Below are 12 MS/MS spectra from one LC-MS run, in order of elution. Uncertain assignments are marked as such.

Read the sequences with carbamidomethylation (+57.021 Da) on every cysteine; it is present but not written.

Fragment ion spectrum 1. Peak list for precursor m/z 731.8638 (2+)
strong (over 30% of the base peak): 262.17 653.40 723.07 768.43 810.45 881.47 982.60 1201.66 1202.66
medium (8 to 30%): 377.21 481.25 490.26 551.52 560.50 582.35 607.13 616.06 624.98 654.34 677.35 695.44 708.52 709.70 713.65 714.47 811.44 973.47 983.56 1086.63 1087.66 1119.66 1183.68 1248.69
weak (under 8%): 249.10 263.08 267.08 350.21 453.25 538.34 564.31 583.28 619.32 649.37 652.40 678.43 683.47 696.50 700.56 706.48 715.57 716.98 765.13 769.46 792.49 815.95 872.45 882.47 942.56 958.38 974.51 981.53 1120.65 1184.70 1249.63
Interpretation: TIEHTIDYLN[Deamidated]SR
Probability correct: 99%
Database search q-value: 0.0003
Annotated peaks:
* 262.17 = y2
* 377.21 = y3
* 490.26 = y4
* 653.40 = y5
* 768.43 = y6
* 881.47 = y7
* 982.60 = y8
* 1119.66 = y9
* 560.50 = y9++
* 1248.69 = y10
* 624.98 = y10++
* 481.25 = b4
* 582.35 = b5
* 695.44 = b6
* 810.45 = b7
* 973.47 = b8
* 1086.63 = b9
* 1201.66 = b10
* 551.52 = y9-H2O++
* 616.06 = y10-H2O++
* 564.31 = b5-H2O
* 677.35 = b6-H2O
* 792.49 = b7-H2O
* 1183.68 = b10-H2O
* 453.25 = a4
* 723.07 = precursor-H2O++
* 583.28 = b5 M+1
* 654.34 = y5 M+1
* 696.50 = b6 M+1
* 769.46 = y6 M+1
* 811.44 = b7 M+1
* 882.47 = y7 M+1
* 974.51 = b8 M+1
* 983.56 = y8 M+1
* 1087.66 = b9 M+1
* 1120.65 = y9 M+1
* 1202.66 = b10 M+1
* 1249.63 = y10 M+1

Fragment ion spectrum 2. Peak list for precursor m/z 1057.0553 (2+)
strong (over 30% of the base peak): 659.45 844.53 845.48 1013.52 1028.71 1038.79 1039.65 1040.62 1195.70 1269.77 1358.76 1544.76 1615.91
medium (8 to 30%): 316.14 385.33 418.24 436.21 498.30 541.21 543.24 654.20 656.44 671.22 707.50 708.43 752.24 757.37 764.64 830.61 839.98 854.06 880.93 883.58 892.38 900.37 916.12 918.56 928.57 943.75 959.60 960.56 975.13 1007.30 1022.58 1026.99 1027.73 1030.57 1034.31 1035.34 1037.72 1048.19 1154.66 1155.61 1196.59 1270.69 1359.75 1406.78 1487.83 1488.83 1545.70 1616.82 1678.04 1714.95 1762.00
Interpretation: LTALVAGEYHVDHGTITSTK
Probability correct: 99%
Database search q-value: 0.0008
Annotated peaks:
* 436.21 = y4
* 707.50 = y7
* 844.53 = y8
* 959.60 = y9
* 1195.70 = y11
* 1358.76 = y12
* 1487.83 = y13
* 1544.76 = y14
* 1615.91 = y15
* 1714.95 = y16
* 498.30 = b5
* 918.56 = b9
* 1154.66 = b11
* 1269.77 = b12
* 1406.78 = b13
* 1678.04 = b16
* 418.24 = y4-H2O
* 1037.72 = b10-H2O
* 1048.19 = precursor-H2O++
* 708.43 = y7 M+1
* 845.48 = y8 M+1
* 960.56 = y9 M+1
* 1155.61 = b11 M+1
* 1196.59 = y11 M+1
* 1270.69 = b12 M+1
* 1359.75 = y12 M+1
* 1488.83 = y13 M+1
* 1545.70 = y14 M+1
* 1616.82 = y15 M+1

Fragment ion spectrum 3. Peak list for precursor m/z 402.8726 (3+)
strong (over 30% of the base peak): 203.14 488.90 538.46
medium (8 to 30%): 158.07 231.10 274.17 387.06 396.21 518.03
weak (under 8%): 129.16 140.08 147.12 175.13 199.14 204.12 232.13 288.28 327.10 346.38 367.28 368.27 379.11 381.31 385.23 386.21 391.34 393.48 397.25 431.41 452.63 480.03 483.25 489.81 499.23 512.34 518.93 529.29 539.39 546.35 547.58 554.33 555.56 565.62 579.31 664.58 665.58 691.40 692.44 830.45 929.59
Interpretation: MVN[Deamidated]GIHYLMK
Probability correct: 95%
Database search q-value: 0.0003
Annotated peaks:
* 554.33 = y4
* 691.40 = y5
* 431.41 = y7++
* 488.90 = y8++
* 538.46 = y9++
* 231.10 = b2
* 385.23 = b4-H2O
* 499.23 = b5-NH3
* 203.14 = a2
* 692.44 = y5 M+1

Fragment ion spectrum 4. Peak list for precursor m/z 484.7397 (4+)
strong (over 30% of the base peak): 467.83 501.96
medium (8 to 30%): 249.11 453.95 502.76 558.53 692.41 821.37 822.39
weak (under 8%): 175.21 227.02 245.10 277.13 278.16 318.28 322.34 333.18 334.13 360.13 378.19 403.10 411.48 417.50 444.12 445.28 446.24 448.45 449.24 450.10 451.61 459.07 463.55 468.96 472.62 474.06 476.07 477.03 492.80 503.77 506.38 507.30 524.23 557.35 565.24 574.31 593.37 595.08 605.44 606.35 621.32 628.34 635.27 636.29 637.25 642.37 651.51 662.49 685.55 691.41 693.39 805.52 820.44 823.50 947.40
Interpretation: IMN[Deamidated]FQWLPPSHYHHK
Probability correct: 80%
Alternatives: IMNFQ[Deamidated]WLPPSHYHHK (prob. 5%)
Positional isomers that this scan does not fully resolve.
Annotated peaks under the best match:
* 501.96 = y8++
* 558.53 = y9++
* 651.51 = y10++
* 245.10 = b2
* 360.13 = b3
* 635.27 = b5
* 821.37 = b6
* 467.83 = b7++
* 822.39 = b6 M+1

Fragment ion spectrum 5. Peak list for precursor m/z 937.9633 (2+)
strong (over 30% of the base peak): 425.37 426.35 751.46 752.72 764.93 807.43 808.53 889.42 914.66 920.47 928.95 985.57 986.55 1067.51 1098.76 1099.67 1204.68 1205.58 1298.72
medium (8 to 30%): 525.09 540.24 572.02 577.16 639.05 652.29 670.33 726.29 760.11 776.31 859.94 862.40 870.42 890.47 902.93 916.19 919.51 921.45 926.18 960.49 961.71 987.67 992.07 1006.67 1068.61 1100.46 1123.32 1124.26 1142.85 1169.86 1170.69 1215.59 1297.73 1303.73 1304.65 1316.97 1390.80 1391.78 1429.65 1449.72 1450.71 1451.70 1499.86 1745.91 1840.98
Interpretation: KDMAMQAIAYGSVYVAR selected as M+1
Probability correct: 80%
Alternatives: KDMAMQ[Deamidated]AIAYGSVYVAR (prob. 5%)
The 1 Da shift has two readings: isotope or deamidation.
Annotated peaks under the best match:
* 751.46 = y7
* 914.66 = y8
* 985.57 = y9
* 1098.76 = y10
* 1297.73 = y12
* 1499.86 = y14
* 1745.91 = y16
* 577.16 = b5
* 776.31 = b7
* 889.42 = b8
* 960.49 = b9
* 928.95 = precursor-H2O++
* 890.47 = b8 M+1
* 986.55 = y9 M+1

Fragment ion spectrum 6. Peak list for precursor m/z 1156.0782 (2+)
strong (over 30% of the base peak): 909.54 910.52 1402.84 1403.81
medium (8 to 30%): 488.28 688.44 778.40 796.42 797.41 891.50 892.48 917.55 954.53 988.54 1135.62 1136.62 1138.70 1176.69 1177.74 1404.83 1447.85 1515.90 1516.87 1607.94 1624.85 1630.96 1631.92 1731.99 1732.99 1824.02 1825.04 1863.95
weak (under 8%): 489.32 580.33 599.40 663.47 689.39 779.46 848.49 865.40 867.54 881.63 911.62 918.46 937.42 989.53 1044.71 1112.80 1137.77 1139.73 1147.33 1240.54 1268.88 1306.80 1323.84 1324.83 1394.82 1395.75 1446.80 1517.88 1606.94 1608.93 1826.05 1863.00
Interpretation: PHTLMTDIPGIFAGGDTVPSER
Probability correct: 90%
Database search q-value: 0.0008
Annotated peaks:
* 488.28 = y4
* 688.44 = y6
* 917.55 = y9
* 1135.62 = y11
* 1402.84 = y14
* 1515.90 = y15
* 1630.96 = y16
* 1731.99 = y17
* 1863.00 = y18
* 580.33 = b5
* 796.42 = b7
* 909.54 = b8
* 1176.69 = b11
* 1323.84 = b12
* 1394.82 = b13
* 1824.02 = b18
* 663.47 = b6-H2O
* 778.40 = b7-H2O
* 891.50 = b8-H2O
* 881.63 = a8
* 988.54 = y10 or b9-H2O
* 1147.33 = precursor-H2O++
* 489.32 = y4 M+1
* 689.39 = y6 M+1
* 797.41 = b7 M+1
* 910.52 = b8 M+1
* 918.46 = y9 M+1
* 1136.62 = y11 M+1
* 1177.74 = b11 M+1
* 1324.83 = b12 M+1
* 1395.75 = b13 M+1
* 1403.81 = y14 M+1
* 1516.87 = y15 M+1
* 1631.92 = y16 M+1
* 1732.99 = y17 M+1

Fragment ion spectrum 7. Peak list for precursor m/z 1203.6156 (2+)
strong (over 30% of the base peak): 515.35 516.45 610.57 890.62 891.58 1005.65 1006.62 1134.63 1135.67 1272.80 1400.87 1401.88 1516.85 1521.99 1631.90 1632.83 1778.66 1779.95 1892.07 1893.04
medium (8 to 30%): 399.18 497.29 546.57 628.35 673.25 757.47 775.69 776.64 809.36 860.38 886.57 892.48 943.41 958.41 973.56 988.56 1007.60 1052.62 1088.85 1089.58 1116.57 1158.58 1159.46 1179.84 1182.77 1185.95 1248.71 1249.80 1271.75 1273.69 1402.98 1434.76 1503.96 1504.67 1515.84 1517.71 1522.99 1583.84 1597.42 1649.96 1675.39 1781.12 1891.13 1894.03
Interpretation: no reliable match

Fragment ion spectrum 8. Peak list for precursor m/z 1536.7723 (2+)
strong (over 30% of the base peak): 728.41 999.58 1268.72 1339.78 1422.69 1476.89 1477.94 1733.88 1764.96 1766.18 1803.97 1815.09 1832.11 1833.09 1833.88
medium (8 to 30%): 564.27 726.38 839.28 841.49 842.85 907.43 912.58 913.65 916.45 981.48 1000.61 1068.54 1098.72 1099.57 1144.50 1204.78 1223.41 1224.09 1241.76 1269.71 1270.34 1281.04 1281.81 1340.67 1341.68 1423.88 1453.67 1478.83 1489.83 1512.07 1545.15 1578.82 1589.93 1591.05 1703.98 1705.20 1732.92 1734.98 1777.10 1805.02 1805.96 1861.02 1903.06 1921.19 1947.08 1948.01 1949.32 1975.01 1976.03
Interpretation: GIEPDDIVTN[Deamidated]ADGANLHAGIVSALGQAPEAR
Probability correct: 85%
Alternatives: GIEPDDIVTNADGANLHAGIVSALGQAPEAR selected as M+1 (prob. 5%)
Annotated peaks under the best match:
* 728.41 = y7
* 841.49 = y8
* 912.58 = y9
* 999.58 = y10
* 1098.72 = y11
* 1268.72 = y13
* 1339.78 = y14
* 1476.89 = y15
* 1589.93 = y16
* 1703.98 = y17
* 1832.11 = y19
* 1947.08 = y20
* 1241.76 = b12
* 1733.88 = b17
* 1975.01 = b20
* 981.48 = y10-H2O
* 1578.82 = b16-H2O
* 1000.61 = y10 M+1
* 1269.71 = y13 M+1
* 1340.67 = y14 M+1
* 1591.05 = y16 M+1
* 1734.98 = b17 M+1
* 1833.09 = y19 M+1
* 1976.03 = b20 M+1

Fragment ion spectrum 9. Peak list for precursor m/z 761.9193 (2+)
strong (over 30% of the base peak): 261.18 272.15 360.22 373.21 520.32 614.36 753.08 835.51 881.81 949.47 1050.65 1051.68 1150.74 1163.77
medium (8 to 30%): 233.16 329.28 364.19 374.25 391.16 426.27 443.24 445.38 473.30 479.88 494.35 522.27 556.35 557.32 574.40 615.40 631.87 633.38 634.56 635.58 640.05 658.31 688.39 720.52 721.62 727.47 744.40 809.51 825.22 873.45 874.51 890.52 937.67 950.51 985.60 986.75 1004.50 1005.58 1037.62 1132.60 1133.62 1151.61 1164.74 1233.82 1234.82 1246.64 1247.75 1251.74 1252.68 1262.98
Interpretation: FLVLTNN[Deamidated]SIFTPR
Probability correct: 90%
Alternatives: FLVLTN[Deamidated]NSIFTPR (prob. 5%)
Positional isomers that this scan does not fully resolve.
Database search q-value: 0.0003
Annotated peaks under the best match:
* 272.15 = y2
* 373.21 = y3
* 520.32 = y4
* 633.38 = y5
* 720.52 = y6
* 835.51 = y7
* 949.47 = y8
* 1050.65 = y9
* 1163.77 = y10
* 631.87 = y11++
* 261.18 = b2
* 360.22 = b3
* 473.30 = b4
* 574.40 = b5
* 688.39 = b6
* 890.52 = b8
* 1150.74 = b10
* 1251.74 = b11
* 556.35 = b5-H2O
* 873.45 = b8-NH3
* 985.60 = b9-H2O
* 1132.60 = b10-H2O
* 233.16 = a2
* 445.38 = a4
* 753.08 = precursor-H2O++
* 374.25 = y3 M+1
* 634.56 = y5 M+1
* 950.51 = y8 M+1
* 1051.68 = y9 M+1
* 1151.61 = b10 M+1
* 1164.74 = y10 M+1
* 1252.68 = b11 M+1

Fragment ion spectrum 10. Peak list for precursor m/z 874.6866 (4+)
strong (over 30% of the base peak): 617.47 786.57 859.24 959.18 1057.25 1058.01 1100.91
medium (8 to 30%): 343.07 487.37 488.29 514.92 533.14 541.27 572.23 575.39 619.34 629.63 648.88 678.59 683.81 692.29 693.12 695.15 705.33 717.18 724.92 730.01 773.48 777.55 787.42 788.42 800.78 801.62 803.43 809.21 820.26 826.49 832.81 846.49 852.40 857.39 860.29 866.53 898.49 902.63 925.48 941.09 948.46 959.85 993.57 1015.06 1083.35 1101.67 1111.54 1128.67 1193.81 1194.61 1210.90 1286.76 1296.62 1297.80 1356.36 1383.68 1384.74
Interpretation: IHN[Deamidated]AGAIFVGEWSPVSLGDYSAGSTHVLPTGGAAR
Probability correct: 75%
Annotated peaks:
* 859.24 = y18++
* 959.18 = y20++
* 1057.25 = y22++
* 705.33 = y22+++
* 1100.91 = y23++
* 1193.81 = y24++
* 1286.76 = y26++
* 1296.62 = b12
* 648.88 = b12++
* 1383.68 = b13
* 692.29 = b13++
* 1297.80 = b12 M+1

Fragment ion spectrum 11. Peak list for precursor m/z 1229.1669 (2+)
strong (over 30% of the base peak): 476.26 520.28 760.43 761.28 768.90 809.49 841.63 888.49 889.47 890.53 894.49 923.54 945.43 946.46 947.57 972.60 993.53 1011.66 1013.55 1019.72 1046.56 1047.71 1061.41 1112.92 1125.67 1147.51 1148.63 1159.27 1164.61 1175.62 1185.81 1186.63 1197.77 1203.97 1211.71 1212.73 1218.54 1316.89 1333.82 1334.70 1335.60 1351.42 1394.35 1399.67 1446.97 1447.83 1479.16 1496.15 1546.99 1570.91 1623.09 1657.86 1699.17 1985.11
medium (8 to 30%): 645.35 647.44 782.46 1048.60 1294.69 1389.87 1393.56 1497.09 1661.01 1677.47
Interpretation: LASVSEVLLVLDATTGQN[Deamidated]GLTQAR
Probability correct: 75%
Alternatives: LASVSEVLLVLDATTGQNGLTQ[Deamidated]AR (prob. 5%)
Positional isomers that this scan does not fully resolve.
Annotated peaks under the best match:
* 645.35 = y6
* 760.43 = y7
* 888.49 = y8
* 945.43 = y9
* 1046.56 = y10
* 1147.51 = y11
* 1218.54 = y12
* 1333.82 = y13
* 1446.97 = y14
* 1011.66 = b10
* 782.46 = b8-NH3
* 894.49 = b9-H2O
* 1447.83 = y14 M+1

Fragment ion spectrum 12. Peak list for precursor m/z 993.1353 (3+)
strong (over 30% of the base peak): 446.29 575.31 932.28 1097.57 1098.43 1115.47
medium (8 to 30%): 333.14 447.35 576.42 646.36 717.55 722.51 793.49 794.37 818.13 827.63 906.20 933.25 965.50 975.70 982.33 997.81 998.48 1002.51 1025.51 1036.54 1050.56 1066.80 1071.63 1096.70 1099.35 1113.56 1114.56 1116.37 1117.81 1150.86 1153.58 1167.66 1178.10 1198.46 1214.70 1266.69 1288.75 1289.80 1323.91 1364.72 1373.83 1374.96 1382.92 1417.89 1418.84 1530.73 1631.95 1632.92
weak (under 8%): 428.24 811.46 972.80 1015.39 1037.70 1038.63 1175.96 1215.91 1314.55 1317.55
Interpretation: none found

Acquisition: In terms of species, the sample is from Cutibacterium granulosum DSM 20700. Proteins were subjected to digestion with trypsin. Run on Orbitrap Fusion Lumos, fragmented with CID. Fragment masses are of low resolution, good to about 0.5 m/z.